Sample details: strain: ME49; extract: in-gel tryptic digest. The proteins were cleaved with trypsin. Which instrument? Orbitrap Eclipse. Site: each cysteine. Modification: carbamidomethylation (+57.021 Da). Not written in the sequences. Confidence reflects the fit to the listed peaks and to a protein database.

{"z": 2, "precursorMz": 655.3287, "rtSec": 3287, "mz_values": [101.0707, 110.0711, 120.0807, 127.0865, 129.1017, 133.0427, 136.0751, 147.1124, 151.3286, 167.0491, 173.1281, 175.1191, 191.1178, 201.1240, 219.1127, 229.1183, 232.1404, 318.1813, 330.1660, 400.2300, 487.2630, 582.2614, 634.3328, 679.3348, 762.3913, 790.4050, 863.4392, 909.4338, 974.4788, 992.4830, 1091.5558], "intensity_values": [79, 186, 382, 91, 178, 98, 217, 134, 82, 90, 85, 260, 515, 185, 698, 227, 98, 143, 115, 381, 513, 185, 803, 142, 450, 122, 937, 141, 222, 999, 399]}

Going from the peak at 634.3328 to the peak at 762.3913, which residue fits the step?
A difference of 128.0585 is observed; it matches glutamine (Q), residue mass 128.0586.

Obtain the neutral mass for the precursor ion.
1308.643 Da, which is the difference m/z − 1.00728 multiplied by 2.

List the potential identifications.
- AFVETQFSPAGR [0.99]

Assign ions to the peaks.
- y9, 992.4830
- y8, 863.4392
- y6, 634.3328
- b2, 219.1127
- a2, 191.1178
- y5, 487.2630
- y7, 762.3913
- y10, 1091.5558
- imm F, 120.0807
- y4, 400.2300
- y1, 175.1191
- int VE, 229.1183
- y9-H2O, 974.4788
- int VE-CO, 201.1240
- b3, 318.1813
- int VET, 330.1660
- y2, 232.1404
- imm Q, 101.0707

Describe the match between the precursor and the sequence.
Compared with the calculated m/z (655.3304), the error amounts to -2.6 ppm.

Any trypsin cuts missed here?
None present.

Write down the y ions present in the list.
y1, y2, y4, y5, y6, y7, y8, y9 and y10.